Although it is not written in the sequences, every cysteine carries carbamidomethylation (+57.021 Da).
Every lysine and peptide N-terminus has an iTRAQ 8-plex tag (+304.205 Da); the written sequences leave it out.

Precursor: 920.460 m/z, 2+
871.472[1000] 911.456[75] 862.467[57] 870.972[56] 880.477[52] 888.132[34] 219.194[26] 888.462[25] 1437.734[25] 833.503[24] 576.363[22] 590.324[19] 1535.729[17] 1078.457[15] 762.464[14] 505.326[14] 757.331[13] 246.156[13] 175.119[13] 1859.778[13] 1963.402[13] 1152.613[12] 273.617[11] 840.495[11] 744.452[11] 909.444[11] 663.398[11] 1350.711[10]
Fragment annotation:
175.119  y1 +R
246.156  y2 +A
590.324  y6
757.331  y7 +S(+79.97)
1078.457  y10 +ASY
505.326  b2 +SL
576.363  b3 +A
663.398  b4 +S
762.464  b5 +V
833.503  b6 +A
909.444  y9-H3PO4
1350.711  y14-H3PO4
744.452  b5-H2O
1152.613  b9-H3PO4
871.472  parent-H3PO4^2
911.456  parent-H2O^2
Candidate: SLASVASYS(+79.97)SASVAR (0.80) / SLASVAS(+79.97)YSSASVAR (0.15)

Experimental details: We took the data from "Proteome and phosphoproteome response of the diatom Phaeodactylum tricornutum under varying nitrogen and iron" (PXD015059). Sample origin: Phaeodactylum tricornutum. Recorded for this sample: material: cells; fraction: fraction 1. The spectra were recorded on LTQ Orbitrap Velos.